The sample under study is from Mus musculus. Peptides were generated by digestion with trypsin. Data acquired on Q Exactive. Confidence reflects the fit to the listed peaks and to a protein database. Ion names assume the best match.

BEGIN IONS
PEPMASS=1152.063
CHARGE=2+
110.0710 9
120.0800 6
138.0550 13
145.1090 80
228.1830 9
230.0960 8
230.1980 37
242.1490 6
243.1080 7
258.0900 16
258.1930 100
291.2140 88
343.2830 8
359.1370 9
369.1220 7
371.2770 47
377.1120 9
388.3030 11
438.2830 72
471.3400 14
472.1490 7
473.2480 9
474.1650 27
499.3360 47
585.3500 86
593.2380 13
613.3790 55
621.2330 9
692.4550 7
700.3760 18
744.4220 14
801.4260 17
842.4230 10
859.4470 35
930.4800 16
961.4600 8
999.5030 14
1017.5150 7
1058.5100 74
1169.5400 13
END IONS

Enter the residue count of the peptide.
17 residues long.

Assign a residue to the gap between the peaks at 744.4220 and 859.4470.
The two peaks differ by 115.0250; this matches aspartate (D), residue mass 115.0269.

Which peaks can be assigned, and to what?
291.2140 → y1 +K[iTRAQ4plex]
438.2830 → y2 +F
585.3500 → y3 +F
700.3760 → y4 +D
801.4260 → y5 +T
961.4600 → y6 +C[Carbamidomethyl]
1058.5100 → y7 +P
258.1930 → b1 +[iTRAQ4plex]-L
371.2770 → b2 +I
499.3360 → b3 +Q
613.3790 → b4 +N
744.4220 → b5 +M
859.4470 → b6 +D
930.4800 → b7 +A
1017.5150 → b8 +S
1169.5400 → y8-18
842.4230 → b6-17
999.5030 → b8-18
230.1980 → a1
343.2830 → a2
471.3400 → a3
230.0960 → int(PC[Carbamidomethyl]-28)
242.1490 → int(IQ)
243.1080 → int(QN)
258.0900 → int(PC[Carbamidomethyl])
359.1370 → int(PC[Carbamidomethyl]T)
377.1120 → int(C[Carbamidomethyl]TD)
474.1650 → int(PC[Carbamidomethyl]TD)
621.2330 → int(PC[Carbamidomethyl]TDF)
120.0800 → F immonium
145.1090 → cleaved tag

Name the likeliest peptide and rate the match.
#1 [iTRAQ4plex]-LIQNMDASVEPC[Carbamidomethyl]TDFFK[iTRAQ4plex] (confidence 99%)